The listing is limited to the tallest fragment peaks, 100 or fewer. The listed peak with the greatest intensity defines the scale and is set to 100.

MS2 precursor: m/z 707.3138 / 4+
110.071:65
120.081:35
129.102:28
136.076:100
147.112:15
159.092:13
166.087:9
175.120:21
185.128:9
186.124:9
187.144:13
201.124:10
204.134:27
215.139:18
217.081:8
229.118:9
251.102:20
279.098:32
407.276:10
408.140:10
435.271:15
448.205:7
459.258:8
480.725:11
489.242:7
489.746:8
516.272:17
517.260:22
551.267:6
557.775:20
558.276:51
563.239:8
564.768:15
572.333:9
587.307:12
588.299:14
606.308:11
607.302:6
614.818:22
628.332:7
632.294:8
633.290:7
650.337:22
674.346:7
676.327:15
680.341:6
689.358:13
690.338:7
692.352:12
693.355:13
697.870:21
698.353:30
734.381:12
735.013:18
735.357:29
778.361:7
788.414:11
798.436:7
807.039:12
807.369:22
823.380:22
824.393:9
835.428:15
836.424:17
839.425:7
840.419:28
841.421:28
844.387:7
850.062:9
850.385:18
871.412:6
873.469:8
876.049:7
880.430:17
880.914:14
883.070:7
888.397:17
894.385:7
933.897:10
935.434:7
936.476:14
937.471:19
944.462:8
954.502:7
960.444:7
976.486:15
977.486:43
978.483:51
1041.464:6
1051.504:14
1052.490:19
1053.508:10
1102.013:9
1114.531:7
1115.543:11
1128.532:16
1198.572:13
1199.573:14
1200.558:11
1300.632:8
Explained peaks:
mz,ion
147.112,y1 +K
204.134,y2 +G
448.205,y4 +ED
563.239,y5 +D
823.380,y7 +FL
960.444,y8 +H
480.725,y8²⁺
1128.532,y10 +PA
564.768,y10²⁺
944.462,y16²⁺
1102.013,y18²⁺ +WE
735.013,y18³⁺
807.039,y20³⁺ +SE
850.062,y21³⁺ +E
888.397,y22³⁺ +D
279.098,b2 +YD
408.140,b3 +E
933.897,b15²⁺
129.102,y1-H2O
186.124,y2-H2O
871.412,y15-H2O²⁺
251.102,a2
110.071,Imm-H
120.081,Imm-F
136.076,Imm-Y
159.092,Imm-W
807.369,y20³⁺ isotope
Ranking:
1) YDESEWEKPHSFYPAHFLDEDGK: 99%
Mods: none
Chemical formula: C130H172N30O42
Precursor mass error: +0.5 ppm
Explained intensity: 35%
Cleavages seen: 12 of 22
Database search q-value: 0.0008
Measured neutral mass: 2825.226 Da
Termini: one end was not made by the enzyme

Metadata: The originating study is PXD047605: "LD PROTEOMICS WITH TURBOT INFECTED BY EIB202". Derived from Scophthalmus maximus. Recorded for this sample: material: liver lipid droplets; time: 48 hours post-injection; treatment: PBS injection (control). Digestion protease: trypsin. Data were collected with HCD fragmentation on Q Exactive HF.